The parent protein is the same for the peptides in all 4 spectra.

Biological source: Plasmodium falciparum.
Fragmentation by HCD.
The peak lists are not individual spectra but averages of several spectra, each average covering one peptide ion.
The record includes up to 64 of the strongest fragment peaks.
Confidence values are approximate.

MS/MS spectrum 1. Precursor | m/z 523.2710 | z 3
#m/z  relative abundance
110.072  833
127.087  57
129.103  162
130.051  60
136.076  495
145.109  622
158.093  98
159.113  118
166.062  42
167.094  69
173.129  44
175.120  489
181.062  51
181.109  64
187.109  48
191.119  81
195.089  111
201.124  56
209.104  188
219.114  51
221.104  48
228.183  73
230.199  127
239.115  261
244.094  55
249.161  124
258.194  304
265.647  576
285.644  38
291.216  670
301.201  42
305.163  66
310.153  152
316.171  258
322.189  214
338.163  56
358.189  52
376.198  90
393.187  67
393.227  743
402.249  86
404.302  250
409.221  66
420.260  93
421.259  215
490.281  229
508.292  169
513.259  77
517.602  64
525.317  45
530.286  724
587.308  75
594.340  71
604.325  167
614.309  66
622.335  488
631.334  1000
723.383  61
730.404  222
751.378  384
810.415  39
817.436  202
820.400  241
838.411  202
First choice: (itraq4)-LYSNESVTHAFR (99%)
Ion assignments: {"175.120": "y1", "322.189": "y2", "393.227": "y3", "530.286": "y4", "265.647": "y4++", "631.334": "y5", "316.171": "y5++", "730.404": "y6", "817.436": "y7", "409.221": "y7++", "258.194": "b1", "421.259": "b2", "508.292": "b3", "622.335": "b4", "751.378": "b5", "838.411": "b6", "158.093": "y1-NH3", "305.163": "y2-NH3", "376.198": "y3-NH3", "513.259": "y4-NH3", "614.309": "y5-NH3", "490.281": "b3-H2O", "604.325": "b4-H2O", "820.400": "b6-H2O", "230.199": "a1", "594.340": "a4", "723.383": "a5", "810.415": "a6", "517.602": "p-NH3+++", "159.113": "SV-CO internal", "173.129": "VT-CO internal", "181.109": "HA-CO internal", "187.109": "SV internal", "191.119": "AF-CO internal", "201.124": "VT internal", "209.104": "HA internal", "219.114": "AF internal", "221.104": "TH-H2O internal", "239.115": "TH internal", "244.094": "NE internal", "310.153": "THA internal", "110.072": "imm H", "136.076": "imm Y", "145.109": "intact tag"}

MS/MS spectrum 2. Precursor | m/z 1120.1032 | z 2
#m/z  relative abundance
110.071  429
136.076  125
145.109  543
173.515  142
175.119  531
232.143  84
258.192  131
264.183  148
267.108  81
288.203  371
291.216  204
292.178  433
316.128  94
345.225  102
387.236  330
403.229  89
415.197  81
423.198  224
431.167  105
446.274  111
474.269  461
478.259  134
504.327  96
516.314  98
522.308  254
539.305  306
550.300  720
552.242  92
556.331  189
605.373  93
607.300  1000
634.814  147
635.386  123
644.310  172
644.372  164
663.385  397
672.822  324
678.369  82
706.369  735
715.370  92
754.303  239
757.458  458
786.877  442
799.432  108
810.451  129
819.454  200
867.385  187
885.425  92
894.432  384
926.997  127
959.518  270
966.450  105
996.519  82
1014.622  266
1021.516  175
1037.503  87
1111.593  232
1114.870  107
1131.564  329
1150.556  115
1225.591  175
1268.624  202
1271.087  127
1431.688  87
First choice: (itraq4)-IEYLFGENDIFVVPQRR (99%)
Ion assignments: {"175.119": "y1", "556.331": "y4", "1014.622": "y8", "926.997": "y15++", "258.192": "b1", "387.236": "b2", "550.300": "b3", "663.385": "b4", "810.451": "b5", "996.519": "b7", "1225.591": "b9", "539.305": "y4-NH3", "706.369": "y12-H2O++", "522.308": "a3", "635.386": "a4", "1111.593": "p-NH3++", "136.076": "imm Y", "145.109": "intact tag"}

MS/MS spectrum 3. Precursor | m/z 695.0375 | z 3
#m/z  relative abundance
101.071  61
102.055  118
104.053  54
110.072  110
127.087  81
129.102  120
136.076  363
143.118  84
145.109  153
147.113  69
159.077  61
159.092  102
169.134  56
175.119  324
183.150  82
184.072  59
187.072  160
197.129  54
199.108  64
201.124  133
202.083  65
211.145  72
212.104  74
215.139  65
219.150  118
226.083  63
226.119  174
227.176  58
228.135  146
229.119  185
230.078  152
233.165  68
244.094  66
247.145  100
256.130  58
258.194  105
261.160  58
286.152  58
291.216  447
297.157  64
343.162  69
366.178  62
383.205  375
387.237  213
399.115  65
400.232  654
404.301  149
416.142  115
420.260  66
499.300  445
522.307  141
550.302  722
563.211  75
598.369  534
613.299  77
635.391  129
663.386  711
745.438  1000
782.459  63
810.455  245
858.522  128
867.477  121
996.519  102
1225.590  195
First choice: (itraq4)-IEYLFGENDIFVVPQR (99%)
Ion assignments: {"175.119": "y1", "400.232": "y3", "499.300": "y4", "598.369": "y5", "745.438": "y6", "858.522": "y7", "258.194": "b1", "387.237": "b2", "550.302": "b3", "663.386": "b4", "810.455": "b5", "867.477": "b6", "996.519": "b7", "1225.590": "b9", "286.152": "y2-NH3", "383.205": "y3-NH3", "522.307": "a3", "635.391": "a4", "782.459": "a5", "159.077": "GE-CO internal", "169.134": "VP-CO internal", "187.072": "GE internal", "197.129": "VP internal", "201.124": "DI-CO internal", "202.083": "ND-CO internal", "219.150": "FV-CO internal", "226.083": "EN-H2O internal", "226.119": "PQ internal", "229.119": "DI internal", "230.078": "ND internal", "233.165": "LF-CO internal", "244.094": "EN internal", "247.145": "FV internal", "261.160": "LF internal", "343.162": "NDI internal", "416.142": "GEND internal", "101.071": "imm Q", "102.055": "imm E", "136.076": "imm Y", "145.109": "intact tag"}

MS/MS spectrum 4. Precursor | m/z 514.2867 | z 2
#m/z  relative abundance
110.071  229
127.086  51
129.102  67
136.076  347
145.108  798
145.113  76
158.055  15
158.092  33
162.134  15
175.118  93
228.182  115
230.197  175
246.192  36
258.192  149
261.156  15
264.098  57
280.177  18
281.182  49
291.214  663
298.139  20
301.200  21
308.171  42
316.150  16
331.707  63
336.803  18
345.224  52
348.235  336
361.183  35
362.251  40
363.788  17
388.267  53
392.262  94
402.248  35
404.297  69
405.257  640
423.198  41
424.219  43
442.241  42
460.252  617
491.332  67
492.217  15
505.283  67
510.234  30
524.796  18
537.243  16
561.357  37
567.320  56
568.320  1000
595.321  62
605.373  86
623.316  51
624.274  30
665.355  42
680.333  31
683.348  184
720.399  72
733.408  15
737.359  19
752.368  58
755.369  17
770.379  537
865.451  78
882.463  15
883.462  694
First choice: (itraq4)-LSDYGGK(itraq4) (99%)
Ion assignments: {"291.214": "y1", "348.235": "y2", "405.257": "y3", "568.320": "y4", "683.348": "y5", "770.379": "y6", "258.192": "b1", "345.224": "b2", "460.252": "b3", "623.316": "b4", "680.333": "b5", "737.359": "b6", "752.368": "y6-H2O", "442.241": "b3-H2O", "230.197": "a1", "595.321": "a4", "505.283": "p-H2O++", "136.076": "imm Y", "145.108": "intact tag"}

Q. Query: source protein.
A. Merozoite surface protein P92 (PF92, Q8ID66).

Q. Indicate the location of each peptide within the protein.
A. LSDYGGK (222-228), LYSNESVTHAFR (499-510), IEYLFGENDIFVVPQR (639-654), IEYLFGENDIFVVPQRR (639-655).

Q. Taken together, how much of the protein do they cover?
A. Coverage by residue: 36 of 796 (5%).